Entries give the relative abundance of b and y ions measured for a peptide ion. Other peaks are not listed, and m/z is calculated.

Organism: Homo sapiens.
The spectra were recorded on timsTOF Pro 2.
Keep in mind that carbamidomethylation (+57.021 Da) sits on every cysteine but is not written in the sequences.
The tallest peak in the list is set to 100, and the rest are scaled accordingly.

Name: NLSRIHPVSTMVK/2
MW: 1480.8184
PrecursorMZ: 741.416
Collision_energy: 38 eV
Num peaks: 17
246.181 43 y2+
377.222 37 y3+
471.267 34 b4+
478.269 34 y4+
565.301 38 y5+
584.351 58 b5+
664.370 26 y6+
721.410 100 b6+
761.423 86 y7+
818.463 21 b7+
898.482 65 y8+
917.532 22 b8+
1004.564 44 b9+
1011.566 35 y9+
1105.611 40 b10+
1236.652 10 b11+
1335.720 47 b12+

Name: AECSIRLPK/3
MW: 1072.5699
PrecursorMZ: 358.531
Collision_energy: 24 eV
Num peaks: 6
357.237 100 y6++
437.252 55 y7++
501.774 94 y8++
513.351 58 y4+
626.435 99 y5+
713.467 64 y6+

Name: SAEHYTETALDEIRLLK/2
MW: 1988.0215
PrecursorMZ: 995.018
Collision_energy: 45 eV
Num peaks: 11
425.178 65 b4+
529.382 86 y4+
588.241 62 b5+
642.466 59 y5+
689.289 100 b6+
886.536 39 y7+
919.379 58 b8+
1070.657 23 y9+
1103.500 28 b10+
1171.704 21 y10+
1401.795 37 y12+

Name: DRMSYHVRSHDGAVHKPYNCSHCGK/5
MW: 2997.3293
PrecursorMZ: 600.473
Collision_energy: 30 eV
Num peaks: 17
364.165 50 y3+
374.647 60 y6++
501.224 53 y4+
561.726 100 y9++
588.256 66 y5+
625.774 55 y10++
635.299 62 b10++
653.271 28 b5+
692.812 57 b11++
694.303 49 y11++
721.323 71 b12++
743.838 49 y12++
748.286 38 y6+
756.842 54 b13++
779.356 51 y13++
806.376 58 b14++
1122.446 41 y9+

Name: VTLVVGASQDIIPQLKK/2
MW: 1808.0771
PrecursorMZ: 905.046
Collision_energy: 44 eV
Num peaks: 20
275.208 54 y2+
314.207 100 b3+
413.276 56 b4+
512.344 77 b5+
569.366 59 b6+
613.403 57 y5+
640.403 40 b7+
726.487 47 y6+
727.435 31 b8+
839.571 31 y7+
855.493 39 b9+
954.598 43 y8+
970.520 36 b10+
1082.657 32 y9+
1083.604 38 b11+
1169.689 23 y10+
1196.688 45 b12+
1240.726 25 y11+
1297.747 58 y12+
1396.816 24 y13+

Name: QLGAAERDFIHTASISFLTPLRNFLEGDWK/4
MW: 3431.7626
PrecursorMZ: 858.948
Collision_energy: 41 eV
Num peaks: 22
299.171 38 b3+
333.192 69 y2+
505.241 39 y4+
570.288 44 b6+
619.817 48 b11++
670.341 91 b12++
749.376 90 b14++
841.416 47 b8+
849.434 53 b16++
911.978 57 y15++
968.520 26 y16++
988.485 29 b9+
1012.036 36 y17++
1030.034 90 b19++
1047.555 72 y18++
1078.560 78 b20++
1098.078 100 y19++
1101.569 56 b10+
1166.608 35 y20++
1238.628 27 b11+
1374.716 31 y11+
1400.251 38 b25++

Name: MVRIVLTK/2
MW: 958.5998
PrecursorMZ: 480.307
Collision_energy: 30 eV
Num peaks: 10
248.160 51 y2+
361.245 38 y3+
387.217 100 b3+
460.313 38 y4+
500.301 60 b4+
573.397 42 y5+
599.370 70 b5+
712.454 69 b6+
729.498 12 y6+
813.502 40 b7+